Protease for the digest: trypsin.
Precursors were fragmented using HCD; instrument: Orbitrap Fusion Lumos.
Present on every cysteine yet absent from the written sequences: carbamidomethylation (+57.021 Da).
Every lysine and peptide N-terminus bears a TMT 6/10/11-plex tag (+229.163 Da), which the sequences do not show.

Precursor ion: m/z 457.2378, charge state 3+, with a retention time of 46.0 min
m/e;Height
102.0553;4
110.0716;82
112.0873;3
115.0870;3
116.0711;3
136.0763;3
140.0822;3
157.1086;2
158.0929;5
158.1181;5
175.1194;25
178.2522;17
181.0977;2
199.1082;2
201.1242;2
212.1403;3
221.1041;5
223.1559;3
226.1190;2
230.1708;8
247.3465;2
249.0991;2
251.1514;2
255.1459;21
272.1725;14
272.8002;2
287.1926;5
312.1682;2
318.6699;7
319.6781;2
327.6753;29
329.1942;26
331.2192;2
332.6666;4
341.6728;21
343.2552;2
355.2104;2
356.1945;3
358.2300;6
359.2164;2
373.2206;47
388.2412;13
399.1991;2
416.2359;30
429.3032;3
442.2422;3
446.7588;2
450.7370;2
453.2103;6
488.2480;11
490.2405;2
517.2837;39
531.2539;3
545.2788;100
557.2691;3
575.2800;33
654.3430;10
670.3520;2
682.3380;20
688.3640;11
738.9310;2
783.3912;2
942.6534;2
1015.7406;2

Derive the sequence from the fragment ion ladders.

Given a precursor m/z of 457.2378 and a charge of 3+, the neutral mass equals 1368.692 Da.

In the y series, reading runs from the C-terminus and begins at water plus a proton (19.018):
y1 175.1194: +156.1016 = R
y2 272.1725: +97.0531 = P
y3 373.2206: +101.0481 = T
y4 488.2480: +115.0274 = possibly D
y5 575.2800: +87.0320 = S
y6 688.3640: +113.0840 = L/I
From the final y ion to the full peptide (MH+): 681.33 = an unread stretch

b ions read from the N-terminal end; the starting point is a proton (1.007):
b1 287.1926: +286.1853 = G with the terminal +229.16
b2 416.2359: +129.0433 = E
b3 545.2788: +129.0429 = E
b4 682.3380: +137.0592 = H

Sequence with mass gaps: GEEHLS[gap 115.0274]TPR. Any L could be I.

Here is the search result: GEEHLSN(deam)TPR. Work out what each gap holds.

115.0274 Da is N(deam), whose residues add up to 115.027.
The whole peptide comes to 1368.684 Da, against 1368.692 measured.

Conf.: near certain
Labelled peaks: imm(E) at 102.0553, imm(H) at 110.0716, imm(R-NH3) at 112.0873, y1-H2O at 157.1086, y1-NH3 at 158.0929, y1 at 175.1194, internal TP-H2O at 181.0977, internal TP at 199.1082, internal LS at 201.1242, internal HL-CO at 223.1559, whole tag at 230.1708, internal HL at 251.1514, y2-NH3 at 255.1459, y2 at 272.1725, b1 at 287.1926, b4-H2O++ at 332.6666, b4++ at 341.6728, y3-H2O at 355.2104, y3-NH3 at 356.1945, y3 at 373.2206, a2 at 388.2412, b2 at 416.2359, internal HLSN(deam) at 453.2103, y4 at 488.2480, b7-H2O++ at 490.2405, a3 at 517.2837, b3 at 545.2788, y5-H2O at 557.2691, y5 at 575.2800, a4 at 654.3430, y6-H2O at 670.3520, b4 at 682.3380, y6 at 688.3640